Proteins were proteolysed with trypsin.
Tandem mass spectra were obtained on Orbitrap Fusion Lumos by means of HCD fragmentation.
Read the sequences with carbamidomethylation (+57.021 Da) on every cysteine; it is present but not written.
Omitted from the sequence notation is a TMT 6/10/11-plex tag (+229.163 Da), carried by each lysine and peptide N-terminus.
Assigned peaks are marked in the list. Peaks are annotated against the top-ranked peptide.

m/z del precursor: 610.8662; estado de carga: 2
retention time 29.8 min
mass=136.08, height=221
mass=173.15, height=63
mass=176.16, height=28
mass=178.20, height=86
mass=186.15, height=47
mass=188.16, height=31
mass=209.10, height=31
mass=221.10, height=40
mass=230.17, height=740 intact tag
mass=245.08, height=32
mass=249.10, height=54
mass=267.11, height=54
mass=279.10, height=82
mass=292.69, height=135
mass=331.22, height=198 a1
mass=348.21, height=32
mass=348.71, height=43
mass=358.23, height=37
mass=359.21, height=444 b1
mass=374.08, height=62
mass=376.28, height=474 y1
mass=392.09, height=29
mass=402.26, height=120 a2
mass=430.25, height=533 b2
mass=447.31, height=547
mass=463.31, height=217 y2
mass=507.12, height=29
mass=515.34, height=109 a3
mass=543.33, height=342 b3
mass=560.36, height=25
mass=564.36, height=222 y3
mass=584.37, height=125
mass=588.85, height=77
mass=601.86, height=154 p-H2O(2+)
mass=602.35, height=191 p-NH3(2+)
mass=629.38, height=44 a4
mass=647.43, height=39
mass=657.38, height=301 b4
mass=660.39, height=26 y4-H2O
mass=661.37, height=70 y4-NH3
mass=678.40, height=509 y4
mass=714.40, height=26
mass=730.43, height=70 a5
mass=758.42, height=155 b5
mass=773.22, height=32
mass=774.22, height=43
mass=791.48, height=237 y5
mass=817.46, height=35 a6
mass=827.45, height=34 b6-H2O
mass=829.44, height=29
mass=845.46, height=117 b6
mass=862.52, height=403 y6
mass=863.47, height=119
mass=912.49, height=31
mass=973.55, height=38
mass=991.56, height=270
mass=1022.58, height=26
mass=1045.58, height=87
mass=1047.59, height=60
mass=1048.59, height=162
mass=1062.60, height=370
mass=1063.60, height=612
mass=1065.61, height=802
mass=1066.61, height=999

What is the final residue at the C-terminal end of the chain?
K = lysine.

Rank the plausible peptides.
EAINTSK
ID confidence: high

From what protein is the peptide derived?
Synaptosomal-associated protein 29 (Snap29, Q9ERB0), residues 148 to 154.

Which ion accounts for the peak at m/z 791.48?
m/z: 791.48 | Ion: y5 | Description: the last 5 residues (INTSK), charge 1+

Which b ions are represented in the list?
b1, b2, b3, b4, b5 and b6.